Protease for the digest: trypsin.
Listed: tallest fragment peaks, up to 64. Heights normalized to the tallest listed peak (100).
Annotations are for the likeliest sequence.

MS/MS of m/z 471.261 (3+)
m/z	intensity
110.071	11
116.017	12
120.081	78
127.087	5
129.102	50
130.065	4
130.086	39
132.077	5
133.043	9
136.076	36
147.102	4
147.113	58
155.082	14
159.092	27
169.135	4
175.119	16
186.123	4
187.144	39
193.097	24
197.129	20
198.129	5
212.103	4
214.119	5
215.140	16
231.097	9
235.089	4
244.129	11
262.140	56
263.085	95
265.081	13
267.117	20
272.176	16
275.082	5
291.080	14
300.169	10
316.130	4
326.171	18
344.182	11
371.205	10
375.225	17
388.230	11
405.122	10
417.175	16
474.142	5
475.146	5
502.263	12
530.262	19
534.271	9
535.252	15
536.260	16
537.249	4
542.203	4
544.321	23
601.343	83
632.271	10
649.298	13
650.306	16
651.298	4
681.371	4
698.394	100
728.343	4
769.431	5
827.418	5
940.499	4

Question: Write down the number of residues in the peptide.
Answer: Residues: 13.

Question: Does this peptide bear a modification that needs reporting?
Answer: No modifications to list.

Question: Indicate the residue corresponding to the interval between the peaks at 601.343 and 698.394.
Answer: The interval measures 97.051 and matches proline (P), residue mass 97.053.

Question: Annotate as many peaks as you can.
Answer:
* 698.394 = y7
* 601.343 = y6
* 187.144 = a2
* 159.092 = immonium W
* 544.321 = y5
* 197.129 = b2-H2O
* 530.262 = b4
* 326.171 = b3-H2O
* 215.140 = b2
* 417.175 = int TEW
* 175.119 = y1
* 502.263 = a4
* 344.182 = b3
* 388.230 = y3
* 371.205 = y3-NH3
* 769.431 = y8
* 214.119 = int GGV
* 681.371 = y7-NH3
* 212.103 = int PGG

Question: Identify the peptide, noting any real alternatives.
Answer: ITEWIAPGGVNVR [99%]

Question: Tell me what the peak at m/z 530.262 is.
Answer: At m/z 530.262 the ion is b4, which denotes the first 4 residues (ITEW), charge 1+.

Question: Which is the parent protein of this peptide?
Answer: Biotin carboxylase (accC, A0AAN1K069, Helicobacter pylori), residues 368 to 380; number of other genes with the same peptide: 33.